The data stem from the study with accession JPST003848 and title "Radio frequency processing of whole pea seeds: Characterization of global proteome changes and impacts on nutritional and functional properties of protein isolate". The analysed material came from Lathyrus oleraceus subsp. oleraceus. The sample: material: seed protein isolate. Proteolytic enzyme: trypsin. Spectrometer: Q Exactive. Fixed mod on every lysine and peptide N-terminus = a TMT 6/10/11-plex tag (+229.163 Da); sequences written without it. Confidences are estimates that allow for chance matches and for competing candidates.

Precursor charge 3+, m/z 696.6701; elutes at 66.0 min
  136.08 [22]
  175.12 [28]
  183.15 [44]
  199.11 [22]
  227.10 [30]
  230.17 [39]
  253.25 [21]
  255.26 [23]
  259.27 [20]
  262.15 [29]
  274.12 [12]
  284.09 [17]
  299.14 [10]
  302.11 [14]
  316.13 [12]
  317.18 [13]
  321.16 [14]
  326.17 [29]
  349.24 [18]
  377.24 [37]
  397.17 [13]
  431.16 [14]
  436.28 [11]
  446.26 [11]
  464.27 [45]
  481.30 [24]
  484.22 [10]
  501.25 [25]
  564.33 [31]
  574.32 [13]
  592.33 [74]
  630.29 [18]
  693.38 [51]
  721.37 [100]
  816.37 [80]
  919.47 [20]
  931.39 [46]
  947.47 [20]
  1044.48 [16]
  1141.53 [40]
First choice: FSQEPEPIDWEYYR
Est. probability: 99%
Not ruled out: -
Mods: only the fixed ones; Chemical formula: C95[13C]4H135N20[15N]O29; Calculated monoisotopic mass: 2086.9839 Da; Explained intensity: 81%; Bond coverage: 11 of 13; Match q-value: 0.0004; Neutral mass: 2086.988 Da; Order not fixed by the main ion series: P5-E6
Annotation:
| m/z | ion |
|---|---|
| 175.12 | y1 |
| 501.25 | y3 |
| 630.29 | y4 |
| 816.37 | y5 |
| 931.39 | y6 |
| 1044.48 | y7 |
| 1141.53 | y8 |
| 377.24 | b1 |
| 464.27 | b2 |
| 592.33 | b3 |
| 721.37 | b4 |
| 947.47 | b6 |
| 321.16 | y2-NH3 |
| 484.22 | y3-NH3 |
| 446.26 | b2-H2O |
| 574.32 | b3-H2O |
| 349.24 | a1 |
| 436.28 | a2 |
| 564.33 | a3 |
| 693.38 | a4 |
| 919.47 | a6 |
| 199.11 | int(EP-CO) |
| 227.10 | int(EP) |
| 274.12 | int(DW-CO) |
| 302.11 | int(DW) |
| 316.13 | int(WE) |
| 326.17 | int(PID) |
| 431.16 | int(DWE) |
| 136.08 | imm. Y |
| 230.17 | tag ion |